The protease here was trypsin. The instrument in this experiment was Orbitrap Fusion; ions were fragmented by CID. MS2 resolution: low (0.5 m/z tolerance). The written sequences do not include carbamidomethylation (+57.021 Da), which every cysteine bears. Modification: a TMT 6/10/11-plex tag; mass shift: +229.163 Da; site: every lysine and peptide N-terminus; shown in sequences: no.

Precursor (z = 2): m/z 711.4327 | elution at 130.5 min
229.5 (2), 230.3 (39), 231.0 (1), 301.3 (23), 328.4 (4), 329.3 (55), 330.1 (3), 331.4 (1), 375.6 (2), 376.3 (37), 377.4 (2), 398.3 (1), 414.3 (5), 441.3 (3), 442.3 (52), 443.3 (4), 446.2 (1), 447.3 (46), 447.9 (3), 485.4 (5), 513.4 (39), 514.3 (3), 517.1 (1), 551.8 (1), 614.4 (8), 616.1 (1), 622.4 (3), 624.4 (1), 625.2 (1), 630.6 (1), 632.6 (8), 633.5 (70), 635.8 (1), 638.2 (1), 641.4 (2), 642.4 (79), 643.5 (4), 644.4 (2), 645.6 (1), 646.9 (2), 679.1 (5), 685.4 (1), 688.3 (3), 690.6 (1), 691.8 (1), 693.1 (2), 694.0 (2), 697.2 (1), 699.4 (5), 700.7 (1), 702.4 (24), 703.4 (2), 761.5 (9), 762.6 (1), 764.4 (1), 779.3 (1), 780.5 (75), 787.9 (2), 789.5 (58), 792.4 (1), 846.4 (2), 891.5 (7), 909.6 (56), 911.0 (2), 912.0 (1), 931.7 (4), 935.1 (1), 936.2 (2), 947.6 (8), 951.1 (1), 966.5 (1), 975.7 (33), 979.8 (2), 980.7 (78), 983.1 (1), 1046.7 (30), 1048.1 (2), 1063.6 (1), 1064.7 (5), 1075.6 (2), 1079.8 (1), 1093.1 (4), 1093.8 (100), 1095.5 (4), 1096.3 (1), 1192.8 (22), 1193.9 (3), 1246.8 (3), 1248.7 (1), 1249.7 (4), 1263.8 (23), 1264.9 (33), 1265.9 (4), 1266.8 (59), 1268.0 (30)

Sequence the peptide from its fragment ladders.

A precursor at m/z 711.4327 with charge 2+ means a neutral mass of 1420.851 Da.

y fragments, read from the C-terminus, starting with one water and one proton (19.018):
y1 376.3: +357.3 = K(+229.16)
y2 447.3: +71.0 = A
y3 633.5: +186.2 = W
y4 780.5: +147.0 = F
y5 909.6: +129.1 = E
y6 980.7: +71.1 = A
y7 1093.8: +113.1 = L/I
Last y ion to whole peptide (MH+): 328.1 = V with the terminal +229.16

b ladder from the N-terminus, baseline proton = 1.007:
b1 329.3: +328.3 = V with the terminal +229.16
b2 442.3: +113.0 = L/I
b3 513.4: +71.1 = A
b4 642.4: +129.0 = E
b5 789.5: +147.1 = F
b6 975.7: +186.2 = W
b7 1046.7: +71.0 = A
Beyond the last b ion, up to the whole peptide (MH+, less water): 357.1 = K(+229.16)

It matches VLAEFWAK, which is 1420.848 Da by calculation. Telling L from I takes more than these masses.

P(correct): 0.99
Peaks accounted for: 301.3 a1, 329.3 b1, 376.3 y1, 377.4 y1 13C, 414.3 a2, 442.3 b2, 443.3 b2 13C, 447.3 y2, 485.4 a3, 513.4 b3, 514.3 b3 13C, 614.4 a4, 633.5 y3, 642.4 b4, 643.5 b4 13C, 702.4 parent-H2O 2+, 761.5 a5, 780.5 y4, 789.5 b5, 891.5 y5-H2O, 909.6 y5, 947.6 a6, 975.7 b6, 980.7 y6, 1046.7 b7, 1093.8 y7